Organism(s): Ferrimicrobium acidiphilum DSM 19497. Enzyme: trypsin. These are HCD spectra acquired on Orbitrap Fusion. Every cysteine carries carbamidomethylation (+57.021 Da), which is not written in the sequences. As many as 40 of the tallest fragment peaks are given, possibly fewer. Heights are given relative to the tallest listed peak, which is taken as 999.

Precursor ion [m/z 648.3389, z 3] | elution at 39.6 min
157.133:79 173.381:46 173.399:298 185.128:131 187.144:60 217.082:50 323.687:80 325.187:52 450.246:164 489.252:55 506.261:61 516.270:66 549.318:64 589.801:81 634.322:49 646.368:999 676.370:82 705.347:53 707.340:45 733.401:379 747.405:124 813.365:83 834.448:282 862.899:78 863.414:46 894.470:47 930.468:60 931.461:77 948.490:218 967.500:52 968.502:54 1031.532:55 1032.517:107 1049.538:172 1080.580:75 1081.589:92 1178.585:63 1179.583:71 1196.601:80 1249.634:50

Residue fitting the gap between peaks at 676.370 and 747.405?
They sit 71.035 apart, and that matches alanine (A) (residue mass 71.037).

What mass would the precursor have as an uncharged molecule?
Subtract 1.00728 from the m/z and multiply the result by 3: 1941.995 Da.

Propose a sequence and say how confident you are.
IAYSAVAAFTNTSPVGAFR
Probability correct: 0.99
Runners-up: none

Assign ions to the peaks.
646.368 -> y6 | 733.401 -> y7 | 834.448 -> y8 | 948.490 -> y9 | 1049.538 -> y10 | 450.246 -> y4 | 185.128 -> b2 | 747.405 -> b8 | 1032.517 -> y10-NH3 | 676.370 -> b7 | 589.801 -> y11-H2O(2+) | 1196.601 -> y11 | 323.687 -> y6(2+) | 157.133 -> a2 | 931.461 -> y9-NH3 | 1179.583 -> y11-NH3 | 516.270 -> y10-H2O(2+) | 549.318 -> y5 | 1178.585 -> y11-H2O | 506.261 -> b5 | 1031.532 -> y10-H2O | 325.187 -> int PVGA | 1249.634 -> y12-H2O | 634.322 -> y12(2+) | 894.470 -> b9

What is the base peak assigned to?
Identity of m/z 646.368: y6 - the last 6 residues (PVGAFR), charge 1+.